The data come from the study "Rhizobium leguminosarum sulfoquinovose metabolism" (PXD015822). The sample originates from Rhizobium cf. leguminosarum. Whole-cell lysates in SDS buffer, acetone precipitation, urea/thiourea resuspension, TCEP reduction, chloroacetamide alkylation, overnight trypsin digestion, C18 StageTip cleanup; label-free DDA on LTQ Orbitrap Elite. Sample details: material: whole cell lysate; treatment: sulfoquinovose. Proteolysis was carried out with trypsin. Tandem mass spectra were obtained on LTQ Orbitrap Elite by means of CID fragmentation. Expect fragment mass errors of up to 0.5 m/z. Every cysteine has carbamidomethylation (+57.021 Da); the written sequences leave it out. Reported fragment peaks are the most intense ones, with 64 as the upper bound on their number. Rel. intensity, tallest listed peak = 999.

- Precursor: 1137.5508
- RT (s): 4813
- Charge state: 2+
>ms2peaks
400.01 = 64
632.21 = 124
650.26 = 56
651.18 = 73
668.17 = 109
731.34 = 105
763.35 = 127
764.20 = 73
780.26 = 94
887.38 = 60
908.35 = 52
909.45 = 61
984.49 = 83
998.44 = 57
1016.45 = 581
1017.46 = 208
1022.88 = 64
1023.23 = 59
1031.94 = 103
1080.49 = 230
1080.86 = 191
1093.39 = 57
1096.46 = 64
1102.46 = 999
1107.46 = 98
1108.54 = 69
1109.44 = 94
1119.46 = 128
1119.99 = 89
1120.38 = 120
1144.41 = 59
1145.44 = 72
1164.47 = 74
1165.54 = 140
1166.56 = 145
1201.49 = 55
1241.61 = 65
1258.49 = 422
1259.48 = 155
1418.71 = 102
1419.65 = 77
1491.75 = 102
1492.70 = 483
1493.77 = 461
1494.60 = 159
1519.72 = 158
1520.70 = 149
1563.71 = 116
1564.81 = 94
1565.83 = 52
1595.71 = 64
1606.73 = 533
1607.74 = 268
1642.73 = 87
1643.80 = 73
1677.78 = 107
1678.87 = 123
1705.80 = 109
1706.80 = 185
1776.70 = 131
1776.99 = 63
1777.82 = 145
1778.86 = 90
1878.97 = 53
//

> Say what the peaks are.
[(632.21, "y5"), (731.34, "y6"), (1201.49, "y11"), (1418.71, "y13"), (1519.72, "y14"), (1606.73, "y15"), (1705.80, "y16"), (1776.70, "y17"), (1031.94, "y21++"), (1080.49, "y22++"), (668.17, "b8"), (1144.41, "b13"), (1642.73, "b18"), (1022.88, "y21-H2O++"), (650.26, "b8-H2O"), (651.18, "b8-NH3"), (1016.45, "y9 or b11"), (1258.49, "y12 or b14"), (1419.65, "y13 13C"), (1520.70, "y14 13C"), (1607.74, "y15 13C"), (1643.80, "b18 13C")]

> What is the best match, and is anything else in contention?
NPGGATAVSTCGANPGMVSWLVK (almost certain)

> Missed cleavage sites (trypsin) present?
No missed sites.

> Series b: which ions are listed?
b8, b13 and b18.

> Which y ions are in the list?
y5, y6, y11, y13, y14, y15, y16, y17, y21 and y22.